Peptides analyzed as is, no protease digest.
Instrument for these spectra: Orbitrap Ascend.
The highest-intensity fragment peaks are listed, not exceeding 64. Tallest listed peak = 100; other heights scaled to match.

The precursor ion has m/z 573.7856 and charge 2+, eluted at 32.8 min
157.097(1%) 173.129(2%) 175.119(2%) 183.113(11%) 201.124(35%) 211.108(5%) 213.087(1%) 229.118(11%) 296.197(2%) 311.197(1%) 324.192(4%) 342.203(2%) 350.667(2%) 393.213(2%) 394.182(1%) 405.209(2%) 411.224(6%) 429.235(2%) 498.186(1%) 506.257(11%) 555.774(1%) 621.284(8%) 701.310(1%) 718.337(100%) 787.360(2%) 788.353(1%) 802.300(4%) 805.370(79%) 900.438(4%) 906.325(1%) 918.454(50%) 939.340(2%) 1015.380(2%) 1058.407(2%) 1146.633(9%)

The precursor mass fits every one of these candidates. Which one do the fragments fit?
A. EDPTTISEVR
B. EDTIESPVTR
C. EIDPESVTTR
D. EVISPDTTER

D
Tally of matched b and y ions: 1 for A, 1 for B, 1 for C and 10 for D.

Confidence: 0.99
Assigned peaks: 175.119: y1 | 201.124: a2 | 211.108: b2-H2O | 213.087: int PD | 229.118: b2 | 324.192: b3-H2O | 342.203: b3 | 350.667: y6-H2O 2+ | 394.182: y7-H2O 2+ | 405.209: y3 | 411.224: b4-H2O | 429.235: b4 | 506.257: y4 | 621.284: y5 | 701.310: y6-NH3 | 718.337: y6 | 787.360: y7-H2O | 805.370: y7 | 900.438: y8-H2O | 918.454: y8